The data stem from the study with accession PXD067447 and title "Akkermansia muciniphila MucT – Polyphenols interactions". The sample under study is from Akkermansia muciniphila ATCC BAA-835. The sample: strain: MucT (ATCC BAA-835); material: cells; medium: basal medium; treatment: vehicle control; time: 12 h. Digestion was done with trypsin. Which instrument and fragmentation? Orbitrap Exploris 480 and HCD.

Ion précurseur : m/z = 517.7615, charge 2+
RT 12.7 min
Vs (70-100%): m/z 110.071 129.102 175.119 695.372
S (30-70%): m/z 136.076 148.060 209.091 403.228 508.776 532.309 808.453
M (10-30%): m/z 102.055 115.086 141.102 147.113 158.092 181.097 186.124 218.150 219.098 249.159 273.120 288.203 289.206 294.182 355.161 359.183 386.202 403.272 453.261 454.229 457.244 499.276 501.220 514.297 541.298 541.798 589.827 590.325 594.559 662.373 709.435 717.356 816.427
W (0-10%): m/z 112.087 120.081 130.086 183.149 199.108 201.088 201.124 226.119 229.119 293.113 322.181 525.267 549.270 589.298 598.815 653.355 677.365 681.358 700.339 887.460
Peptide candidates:
* YKAPEQVAE (confidence 0.90)
Mass error: +0.4 ppm
Explained intensity: 14%
From protein: Sulfatase (Amuc_0491, B2UNV9)
Protein's organism: Akkermansia muciniphila
Precursor neutral mass: 1033.508 Da
Stretches of unproven order: Y1-E5
Matched peaks:
| m/z | ion |
|---|---|
| 102.055 | imm(E) |
| 136.076 | imm(Y) |
| 148.060 | y(1) |
| 201.088 | y(2)-H2O |
| 219.098 | y(2) |
| 359.183 | b(6) 2+ |
| 589.298 | b(5) |
| 717.356 | b(6) |
| 816.427 | b(7) |
| 887.460 | b(8) |